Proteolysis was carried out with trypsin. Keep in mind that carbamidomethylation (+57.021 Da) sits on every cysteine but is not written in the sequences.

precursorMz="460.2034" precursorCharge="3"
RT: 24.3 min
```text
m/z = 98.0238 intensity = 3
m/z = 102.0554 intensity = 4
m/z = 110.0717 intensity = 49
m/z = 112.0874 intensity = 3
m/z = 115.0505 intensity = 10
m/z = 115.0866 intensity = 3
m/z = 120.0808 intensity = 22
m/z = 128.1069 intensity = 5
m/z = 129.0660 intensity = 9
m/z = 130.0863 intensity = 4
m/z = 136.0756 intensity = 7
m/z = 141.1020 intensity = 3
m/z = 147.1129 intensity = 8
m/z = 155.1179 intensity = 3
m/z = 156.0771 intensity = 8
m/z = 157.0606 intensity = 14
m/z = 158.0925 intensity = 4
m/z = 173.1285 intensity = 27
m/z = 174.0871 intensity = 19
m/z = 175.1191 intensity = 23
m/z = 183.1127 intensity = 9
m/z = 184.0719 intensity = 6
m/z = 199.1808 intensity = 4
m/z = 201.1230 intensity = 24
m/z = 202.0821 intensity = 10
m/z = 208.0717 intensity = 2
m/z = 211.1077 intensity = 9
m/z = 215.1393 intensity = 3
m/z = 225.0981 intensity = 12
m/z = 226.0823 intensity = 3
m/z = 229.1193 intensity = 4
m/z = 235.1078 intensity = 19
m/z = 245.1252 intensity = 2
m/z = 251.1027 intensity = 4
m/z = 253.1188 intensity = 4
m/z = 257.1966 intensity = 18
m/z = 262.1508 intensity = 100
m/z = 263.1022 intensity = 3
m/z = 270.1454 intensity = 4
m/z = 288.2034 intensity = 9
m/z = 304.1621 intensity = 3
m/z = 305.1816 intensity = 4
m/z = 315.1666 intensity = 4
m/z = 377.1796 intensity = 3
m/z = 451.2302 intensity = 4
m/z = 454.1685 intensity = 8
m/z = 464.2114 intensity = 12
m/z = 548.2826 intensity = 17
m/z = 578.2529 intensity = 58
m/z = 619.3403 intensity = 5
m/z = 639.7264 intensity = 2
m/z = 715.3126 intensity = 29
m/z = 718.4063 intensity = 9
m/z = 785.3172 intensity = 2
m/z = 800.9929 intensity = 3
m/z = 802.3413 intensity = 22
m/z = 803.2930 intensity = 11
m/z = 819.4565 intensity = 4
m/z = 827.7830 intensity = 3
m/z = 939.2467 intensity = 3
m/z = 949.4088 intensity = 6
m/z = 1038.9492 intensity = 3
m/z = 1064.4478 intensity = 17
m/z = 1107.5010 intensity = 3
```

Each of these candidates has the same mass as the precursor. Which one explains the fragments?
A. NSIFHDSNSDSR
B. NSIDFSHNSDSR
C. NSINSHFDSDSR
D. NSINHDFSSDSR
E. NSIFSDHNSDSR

Best fit: B
The b and y ion matches total 8 for A, 11 for B, 7 for C, 7 for D and 9 for E.

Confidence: 99%
Fragment ions: imm(H) = 110.07 | imm(R-17) = 112.09 | imm(F) = 120.08 | y1-17 = 158.09 | internal-SI-28 = 173.13 | a2 = 174.09 | y1 = 175.12 | internal-SI-18 = 183.11 | b2-18 = 184.07 | internal-SI = 201.12 | b2 = 202.08 | internal-SH = 225.10 | internal-ID = 229.12 | internal-FS = 235.11 | y2-17 = 245.13 | y2 = 262.15 | internal-DF = 263.10 | b3 = 315.17 | y3 = 377.18 | internal-HNSD = 454.17 | y4 = 464.21 | y5 = 578.25 | y6 = 715.31 | y7-17 = 785.32 | y7 = 802.34 | y8 = 949.41 | y9 = 1064.45